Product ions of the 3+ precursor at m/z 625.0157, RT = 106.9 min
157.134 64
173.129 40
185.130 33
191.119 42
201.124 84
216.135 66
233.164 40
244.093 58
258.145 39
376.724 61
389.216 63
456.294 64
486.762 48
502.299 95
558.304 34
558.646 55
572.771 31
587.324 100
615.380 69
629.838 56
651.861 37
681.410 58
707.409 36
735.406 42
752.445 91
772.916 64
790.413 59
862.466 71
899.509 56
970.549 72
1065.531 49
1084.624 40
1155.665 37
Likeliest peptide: LSKDQFALAFHLINQK (99%)
Modifications: none
Mass error: -0.3 ppm
Matched intensity: 65%
Bonds covered: 10 of 15
Source protein: Epidermal growth factor receptor substrate 15 (Eps15, P42567)
Position in protein: 277-292
Protein's organism: Mus musculus
Marked peaks: 157.134 int. AL-CO | 173.129 a2 | 185.130 int. AL | 201.124 b2 | 216.135 int. SK | 244.093 int. DQ | 258.145 y2-NH3 | 376.724 y6^2 | 389.216 y3 | 502.299 y4 | 587.324 y15^3 | 615.380 y5 | 629.838 b11^2 | 735.406 y6-NH3 | 752.445 y6 | 772.916 y13^2 | 790.413 b7 | 899.509 y7 | 970.549 y8

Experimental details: Species: Mus musculus. Digestion was done with trypsin. Data were collected with HCD fragmentation on Orbitrap Exploris 480.